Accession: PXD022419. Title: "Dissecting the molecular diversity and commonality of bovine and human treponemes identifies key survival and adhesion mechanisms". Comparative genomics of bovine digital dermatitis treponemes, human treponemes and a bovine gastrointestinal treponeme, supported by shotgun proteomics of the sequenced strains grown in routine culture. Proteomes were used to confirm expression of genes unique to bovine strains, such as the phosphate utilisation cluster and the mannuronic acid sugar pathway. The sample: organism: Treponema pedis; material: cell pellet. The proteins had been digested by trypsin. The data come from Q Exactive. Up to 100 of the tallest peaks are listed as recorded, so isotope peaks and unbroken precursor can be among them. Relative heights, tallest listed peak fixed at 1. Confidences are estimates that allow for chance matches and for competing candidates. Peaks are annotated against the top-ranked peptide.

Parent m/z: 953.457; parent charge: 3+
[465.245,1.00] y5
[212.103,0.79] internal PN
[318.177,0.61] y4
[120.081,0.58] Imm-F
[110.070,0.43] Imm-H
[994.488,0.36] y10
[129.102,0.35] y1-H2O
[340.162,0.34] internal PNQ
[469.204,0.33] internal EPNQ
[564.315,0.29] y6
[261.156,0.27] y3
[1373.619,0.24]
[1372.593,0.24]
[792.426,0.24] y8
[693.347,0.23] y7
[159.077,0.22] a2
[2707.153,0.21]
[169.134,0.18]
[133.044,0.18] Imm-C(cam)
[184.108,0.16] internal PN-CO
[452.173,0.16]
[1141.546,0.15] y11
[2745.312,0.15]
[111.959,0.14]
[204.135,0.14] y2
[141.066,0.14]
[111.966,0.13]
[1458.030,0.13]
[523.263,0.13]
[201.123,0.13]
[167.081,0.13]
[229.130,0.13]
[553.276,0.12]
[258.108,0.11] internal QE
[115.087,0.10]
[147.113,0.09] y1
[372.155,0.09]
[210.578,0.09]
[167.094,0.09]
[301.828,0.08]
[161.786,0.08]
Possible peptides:
  GEPNQEIAVGHASPVC[Carbamidomethyl]AFSDVEVFGGGK: 0.90
Bond coverage: 10 of 27; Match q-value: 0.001; From protein: TldD/PmbA (TPE_1904, S6A0U9); Position in protein: 464-491; Precursor neutral mass: 2857.349 Da; Order not shown by the fragments: G1-A17, S19-D20